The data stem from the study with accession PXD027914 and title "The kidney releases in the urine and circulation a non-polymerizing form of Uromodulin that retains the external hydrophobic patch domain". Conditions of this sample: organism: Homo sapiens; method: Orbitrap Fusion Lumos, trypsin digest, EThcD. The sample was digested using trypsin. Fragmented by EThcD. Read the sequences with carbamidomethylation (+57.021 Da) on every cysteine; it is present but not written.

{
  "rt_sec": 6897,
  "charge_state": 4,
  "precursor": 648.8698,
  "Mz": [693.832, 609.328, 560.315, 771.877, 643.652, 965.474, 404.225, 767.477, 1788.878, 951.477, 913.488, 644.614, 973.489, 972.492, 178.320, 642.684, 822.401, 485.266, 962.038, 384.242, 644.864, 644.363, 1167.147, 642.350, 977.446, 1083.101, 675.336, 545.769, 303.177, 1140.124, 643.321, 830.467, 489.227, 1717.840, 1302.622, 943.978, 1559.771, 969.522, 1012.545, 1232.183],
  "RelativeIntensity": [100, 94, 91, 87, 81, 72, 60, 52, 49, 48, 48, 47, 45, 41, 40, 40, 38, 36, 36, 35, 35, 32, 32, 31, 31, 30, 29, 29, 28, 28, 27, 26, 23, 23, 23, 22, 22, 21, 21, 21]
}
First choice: SRVPLLTPETAPEAAKPFLENALK (fairly confident, 90%)
Formula: C118H194N30O35
Theoretical neutral mass: 2591.4323 Da
Matched intensity: 30%
Backbone bonds with an ion: 7 of 23
Neutral mass: 2591.450 Da
Order not shown by the fragments: R2-L5, L6-T7, P8-F18, L19-E20, A22-L23
Matched peaks: 913.488 [y17++] | 609.328 [y17+++] | 1012.545 [z19++] | 830.467 [z23+++] | 767.477 [b7] | 384.242 [b7++] | 962.038 [c18++] | 1083.101 [c20++] | 1140.124 [c21++] | 1232.183 [c23++] | 644.363 [prec-H2O++++] | 644.614 [prec-NH3++++] | 644.864 [prec-NH3++++ iso1]